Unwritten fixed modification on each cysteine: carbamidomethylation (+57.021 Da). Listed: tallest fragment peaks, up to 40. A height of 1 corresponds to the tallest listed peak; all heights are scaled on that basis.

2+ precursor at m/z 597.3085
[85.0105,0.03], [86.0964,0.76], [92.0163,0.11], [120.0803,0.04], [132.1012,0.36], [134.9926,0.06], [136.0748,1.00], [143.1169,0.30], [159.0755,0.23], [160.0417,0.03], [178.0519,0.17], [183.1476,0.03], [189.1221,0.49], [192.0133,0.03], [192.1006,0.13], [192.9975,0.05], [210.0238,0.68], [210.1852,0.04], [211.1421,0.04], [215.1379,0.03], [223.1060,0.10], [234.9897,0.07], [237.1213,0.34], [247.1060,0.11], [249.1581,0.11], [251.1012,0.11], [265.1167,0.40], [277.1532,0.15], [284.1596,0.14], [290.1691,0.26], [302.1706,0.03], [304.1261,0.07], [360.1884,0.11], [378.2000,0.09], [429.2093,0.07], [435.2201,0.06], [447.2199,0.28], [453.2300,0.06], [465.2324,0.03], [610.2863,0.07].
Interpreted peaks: 132.1012 -> y1 +L; 189.1221 -> y2 +G; 290.1691 -> y3 +T; 453.2300 -> y4 +Y; 251.1012 -> b2 +YS; 465.2324 -> b4 +LT; 435.2201 -> y4-H2O; 447.2199 -> b4-H2O; 610.2863 -> b5-H2O; 223.1060 -> a2; 159.0755 -> int. TG; 215.1379 -> int. LT; 237.1213 -> int. TY-CO; 247.1060 -> int. TY-H2O; 249.1581 -> int. YI-CO; 265.1167 -> int. TY; 277.1532 -> int. YI; 284.1596 -> int. SLT-H2O; 302.1706 -> int. SLT; 360.1884 -> int. LTY-H2O; 378.2000 -> int. LTY; 86.0964 -> immonium L/I; 136.0748 -> immonium Y
Candidate sequences:
* YSLTYIYTGL 0.99
Mods: none; Elemental formula: C58H84N10O17; Calculated monoisotopic mass: 1192.6016 Da; Share of listed intensity explained: 73%; Backbone bonds with an ion: 6 of 9; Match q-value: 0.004; Source protein: Zinc-alpha-2-glycoprotein (AZGP1, P25311); Protein positions: 28-37; Protein's organism: Homo sapiens; Measured neutral mass: 1192.602 Da; Peptide ends: one end was not made by the enzyme; Residues whose order the peaks leave open: Y1-S2, L3-T4, Y5-I6

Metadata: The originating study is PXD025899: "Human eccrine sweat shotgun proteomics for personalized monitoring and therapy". The sample under study is from Homo sapiens. Sample details: material: eccrine sweat; clinical group: healthy. Cleavage enzyme: trypsin. For these measurements the instrument was Q Exactive Plus. Multiply charged fragments may be listed at their singly charged m/z, since the data were charge-deconvoluted.